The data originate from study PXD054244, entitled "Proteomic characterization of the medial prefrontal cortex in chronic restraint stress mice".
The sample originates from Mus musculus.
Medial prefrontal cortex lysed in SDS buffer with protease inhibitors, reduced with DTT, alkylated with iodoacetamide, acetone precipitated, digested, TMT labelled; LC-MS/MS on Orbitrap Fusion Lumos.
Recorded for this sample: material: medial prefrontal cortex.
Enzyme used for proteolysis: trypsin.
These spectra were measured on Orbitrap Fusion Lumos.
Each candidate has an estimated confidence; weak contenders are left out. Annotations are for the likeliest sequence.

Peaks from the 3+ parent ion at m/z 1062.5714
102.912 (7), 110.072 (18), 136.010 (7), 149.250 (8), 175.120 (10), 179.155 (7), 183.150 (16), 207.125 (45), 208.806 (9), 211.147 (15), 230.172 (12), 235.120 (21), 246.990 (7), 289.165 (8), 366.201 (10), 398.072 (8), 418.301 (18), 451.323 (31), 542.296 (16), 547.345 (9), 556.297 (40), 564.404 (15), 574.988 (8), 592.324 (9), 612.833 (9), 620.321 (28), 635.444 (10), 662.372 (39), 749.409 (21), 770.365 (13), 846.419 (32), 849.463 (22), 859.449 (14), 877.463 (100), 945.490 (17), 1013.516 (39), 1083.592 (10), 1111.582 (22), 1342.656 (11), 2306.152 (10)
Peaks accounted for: y1 +K(+304.21) 451.323, y2 +L 564.404, y3 +A 635.444, b1 +(+304.21)-I 418.301, b2 +E 547.345, b3 +D 662.372, b4 +S 749.409, b5 +Q 877.463, b7 +PH 1111.582, b7²⁺ 556.297, b8²⁺ +I 612.833, b5-H2O 859.449, a5 849.463, int IP-CO 183.150, int PH-CO 207.125, int IP 211.147, int PH 235.120, immonium H 110.072
Interpretation: (+304.21)-IEDSQPHIPLIDDTDLEEDAALK(+304.21) (prob. 90%)
Modifications: a TMTpro tag on the N-terminus and a TMTpro tag on K23; Calculated mass: 3184.6636 Da; Explained intensity: 62%; Bond coverage: 10 of 22; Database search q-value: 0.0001; Residues whose order the peaks leave open: P6-H7, P9-A20